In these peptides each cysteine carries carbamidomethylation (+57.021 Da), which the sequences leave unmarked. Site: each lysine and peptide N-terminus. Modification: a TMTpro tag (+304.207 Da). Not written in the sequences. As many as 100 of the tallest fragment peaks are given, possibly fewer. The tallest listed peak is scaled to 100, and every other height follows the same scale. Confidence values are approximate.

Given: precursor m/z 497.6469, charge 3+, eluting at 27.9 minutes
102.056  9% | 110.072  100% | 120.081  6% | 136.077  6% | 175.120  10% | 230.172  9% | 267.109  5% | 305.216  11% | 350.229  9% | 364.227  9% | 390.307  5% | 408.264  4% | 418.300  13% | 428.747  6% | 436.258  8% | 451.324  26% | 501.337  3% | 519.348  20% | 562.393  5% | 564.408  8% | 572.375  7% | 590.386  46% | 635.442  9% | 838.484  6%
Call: ITAHEALK
Match confidence: 0.99
Mods: only the fixed ones; Theoretical neutral mass: 1489.9114 Da; Error: +5.0 ppm; Matched intensity: 85%; Bonds covered: 7 of 7; Protein: Calcium/calmodulin-dependent protein kinase type II subunit beta (Camk2b, P28652); Protein positions: 261-268; Order not fixed by the main ion series: none
Fragment matches: 451.324 is y1 | 564.408 is y2 | 635.442 is y3 | 418.300 is b1 | 519.348 is b2 | 590.386 is b3 | 364.227 is b4++ | 428.747 is b5++ | 501.337 is b2-H2O | 572.375 is b3-H2O | 838.484 is b5-H2O | 390.307 is a1 | 562.393 is a3 | 267.109 is int(HE) | 102.056 is imm E | 110.072 is imm H | 305.216 is intact tag

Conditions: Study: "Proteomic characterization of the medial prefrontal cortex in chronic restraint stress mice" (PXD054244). Organism: Mus musculus. Digestion protease: trypsin. The mass spectrometer was Orbitrap Fusion Lumos.